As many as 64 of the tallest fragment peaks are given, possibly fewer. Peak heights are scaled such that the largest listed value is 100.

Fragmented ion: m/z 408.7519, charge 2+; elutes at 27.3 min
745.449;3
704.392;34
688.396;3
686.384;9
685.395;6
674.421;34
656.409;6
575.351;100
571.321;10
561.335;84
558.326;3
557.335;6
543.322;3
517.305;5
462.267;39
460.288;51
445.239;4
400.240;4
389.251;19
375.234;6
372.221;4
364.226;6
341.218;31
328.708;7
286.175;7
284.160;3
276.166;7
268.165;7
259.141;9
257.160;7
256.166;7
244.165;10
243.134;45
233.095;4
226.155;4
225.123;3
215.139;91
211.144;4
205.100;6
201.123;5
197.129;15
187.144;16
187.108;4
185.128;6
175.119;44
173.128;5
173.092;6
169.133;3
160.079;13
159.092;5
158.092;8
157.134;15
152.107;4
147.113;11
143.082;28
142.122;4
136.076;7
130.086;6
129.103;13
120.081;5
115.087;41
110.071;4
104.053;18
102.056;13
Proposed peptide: AALTALTR
How sure: 99%
Monoisotopic mass: 815.4865 Da; Error: +3.4 ppm; Explained intensity: 38%; Bond coverage: 6 of 7
What each peak is: a2 at 115.087 | b2 at 143.082 | y1-NH3 at 158.092 | y1 at 175.119 | b3 at 256.166 | y2-NH3 at 259.141 | int. ALT-H2O at 268.165 | y2 at 276.166 | int. ALT at 286.175 | y6-H2O²⁺ at 328.708 | y7-H2O²⁺ at 364.226 | y3-NH3 at 372.221 | y3 at 389.251 | precursor-NH3²⁺ at 400.240 | y4 at 460.288 | y5-H2O at 543.322 | y5 at 561.335 | y6-H2O at 656.409 | y6 at 674.421

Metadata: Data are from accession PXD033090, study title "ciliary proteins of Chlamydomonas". Taxonomy: Chlamydomonas reinhardtii. Sample conditions: strain: 21gr (CC-1690, mt+); genotype: wild type; material: cilia. Protease: trypsin. MS2 spectra: HCD, acquired on Q Exactive HF.